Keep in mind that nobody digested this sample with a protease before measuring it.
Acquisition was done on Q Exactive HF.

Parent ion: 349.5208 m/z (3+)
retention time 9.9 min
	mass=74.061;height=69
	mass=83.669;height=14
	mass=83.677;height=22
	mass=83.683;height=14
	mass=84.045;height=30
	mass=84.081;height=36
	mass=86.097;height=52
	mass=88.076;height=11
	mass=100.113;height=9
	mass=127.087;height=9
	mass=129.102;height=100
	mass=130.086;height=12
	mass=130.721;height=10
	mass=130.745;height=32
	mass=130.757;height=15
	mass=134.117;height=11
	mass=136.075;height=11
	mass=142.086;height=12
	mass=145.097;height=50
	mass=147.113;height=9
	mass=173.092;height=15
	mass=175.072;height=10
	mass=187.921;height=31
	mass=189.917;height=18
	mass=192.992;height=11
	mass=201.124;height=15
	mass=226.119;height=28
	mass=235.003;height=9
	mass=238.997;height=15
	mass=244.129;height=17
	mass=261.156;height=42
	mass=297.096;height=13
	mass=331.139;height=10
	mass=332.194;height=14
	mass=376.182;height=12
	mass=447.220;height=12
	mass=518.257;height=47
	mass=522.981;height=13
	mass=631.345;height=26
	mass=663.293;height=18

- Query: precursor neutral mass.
  Using (m/z − 1.00728) × 3, the mass is 1045.541 Da.

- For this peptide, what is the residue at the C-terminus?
  Lysine, symbol K.

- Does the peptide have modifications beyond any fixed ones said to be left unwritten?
  No modification to report.

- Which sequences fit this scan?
  1) TADKIAADNK (firm, 99%)

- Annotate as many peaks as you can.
  74.061 y1 2+
84.081 Imm-K-NH3
86.097 Imm-L/I
129.102 y1-H2O
130.086 y1-NH3
145.097 a2
147.113 y1
173.092 b2
244.129 y2-NH3
261.156 y2
376.182 y3
447.220 y4
518.257 y5
631.345 y6

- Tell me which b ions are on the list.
  b2.

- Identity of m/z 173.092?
  The ion observed at m/z 173.092 is b2. It represents the first 2 residues (TA), charge 1+.